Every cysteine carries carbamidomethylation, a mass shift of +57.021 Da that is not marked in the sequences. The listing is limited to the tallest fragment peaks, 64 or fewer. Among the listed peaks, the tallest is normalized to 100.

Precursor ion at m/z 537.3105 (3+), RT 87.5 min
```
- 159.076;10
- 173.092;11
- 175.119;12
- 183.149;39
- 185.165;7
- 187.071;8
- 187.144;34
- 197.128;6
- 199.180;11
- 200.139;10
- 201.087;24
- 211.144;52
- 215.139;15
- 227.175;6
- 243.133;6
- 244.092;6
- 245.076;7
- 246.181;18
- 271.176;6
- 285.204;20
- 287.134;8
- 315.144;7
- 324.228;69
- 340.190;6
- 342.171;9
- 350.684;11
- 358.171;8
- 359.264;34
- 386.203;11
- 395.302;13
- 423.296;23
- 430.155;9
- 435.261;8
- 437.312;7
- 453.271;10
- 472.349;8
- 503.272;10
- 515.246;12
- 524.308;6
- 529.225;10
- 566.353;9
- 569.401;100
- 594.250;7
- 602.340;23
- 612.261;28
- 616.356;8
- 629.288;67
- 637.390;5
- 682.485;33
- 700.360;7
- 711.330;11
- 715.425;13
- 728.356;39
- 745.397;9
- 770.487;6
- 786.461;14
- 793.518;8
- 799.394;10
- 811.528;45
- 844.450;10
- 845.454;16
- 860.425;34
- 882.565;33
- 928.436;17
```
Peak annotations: y5 at 569.401; int. LPI at 324.228; b6 at 629.288; int. LP at 211.144; y7 at 811.528; b7 at 728.356; int. LP-CO at 183.149; y3 at 359.264; y8 at 882.565; y6 at 682.485; b6-NH3 at 612.261; int. AE at 201.087; int. PILV at 423.296; y5^2+ at 285.204; y2 at 246.181; b9 at 928.436; int. EL-CO at 215.139; b5 at 515.246; int. IL-CO at 199.180; b7-NH3 at 711.330; int. AE-CO at 173.092; b4 at 386.203; b8 at 799.394; b2 at 200.139; int. ELPI at 453.271; int. AD-CO at 159.076; int. ADEN at 430.155; int. AD at 187.071; y7-H2O at 793.518; y4 at 472.349; a7 at 700.360; int. LPIL at 437.312; int. DE at 245.076; int. IL at 227.175; int. EN at 244.092; int. EL at 243.133; b3 at 271.176
Candidate: AKADENVAELPILVK - 0.99
PTMs: none; Elemental formula: C72H124N18O23; Calculated mass: 1608.9087 Da; Precursor mass error: +0.6 ppm; Organism: Ruegeria pomeroyi; Neutral mass: 1608.910 Da; Order not shown by the fragments: A1-K2, V14-K15

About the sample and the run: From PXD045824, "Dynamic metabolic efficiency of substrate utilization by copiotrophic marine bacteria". The study covers Alteromonas macleodii and Ruegeria pomeroyi DSS-3. Experimental condition: strain: DSS-3; material: cells; medium: glucose + acetate. The proteins had been digested by trypsin. Instrument for these spectra: Orbitrap Fusion.